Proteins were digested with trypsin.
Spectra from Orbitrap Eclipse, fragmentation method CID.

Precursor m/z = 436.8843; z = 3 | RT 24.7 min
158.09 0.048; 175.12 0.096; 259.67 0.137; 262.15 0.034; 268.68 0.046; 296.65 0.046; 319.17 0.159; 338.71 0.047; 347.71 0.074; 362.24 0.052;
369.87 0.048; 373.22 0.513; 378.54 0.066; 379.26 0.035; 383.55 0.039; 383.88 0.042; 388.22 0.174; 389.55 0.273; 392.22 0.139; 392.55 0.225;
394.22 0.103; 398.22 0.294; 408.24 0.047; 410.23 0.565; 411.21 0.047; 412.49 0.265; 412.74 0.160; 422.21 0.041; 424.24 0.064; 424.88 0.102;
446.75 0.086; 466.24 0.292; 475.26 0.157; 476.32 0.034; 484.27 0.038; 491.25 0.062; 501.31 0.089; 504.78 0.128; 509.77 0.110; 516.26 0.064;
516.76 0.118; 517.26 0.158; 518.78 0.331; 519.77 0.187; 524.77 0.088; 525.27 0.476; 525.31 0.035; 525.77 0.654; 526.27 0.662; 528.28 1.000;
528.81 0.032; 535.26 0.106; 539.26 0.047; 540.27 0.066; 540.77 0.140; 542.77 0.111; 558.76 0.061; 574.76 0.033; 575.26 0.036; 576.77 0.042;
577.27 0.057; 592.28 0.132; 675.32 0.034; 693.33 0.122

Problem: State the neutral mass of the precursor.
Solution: Result 1307.631 Da; calc: (m/z − 1.00728) × 3.

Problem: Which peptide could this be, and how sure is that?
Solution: [TMTpro]-GRTGS[Phospho]FGSR, probability 99%

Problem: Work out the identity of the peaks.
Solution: 175.12 -> y1 +R, 262.15 -> y2 +S, 319.17 -> y3 +G, 466.24 -> y4 +F, 362.24 -> b1 +[TMTpro]-G, 259.67 -> b2^2 +R, 338.71 -> b4^2 +TG, 422.21 -> b5^2 +S[Phospho], 158.09 -> y1-17, 535.26 -> y5-98, 592.28 -> y6-98, 296.65 -> y6-98^2, 693.33 -> y7-98, 501.31 -> b2-17, 373.22 -> b5-98^2, 446.75 -> b6-98^2, 475.26 -> b7-98^2, 518.78 -> b8-98^2, 558.76 -> b8-18^2

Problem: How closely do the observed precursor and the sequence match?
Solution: The m/z calculates to 436.8842, so the error is +0.2 ppm.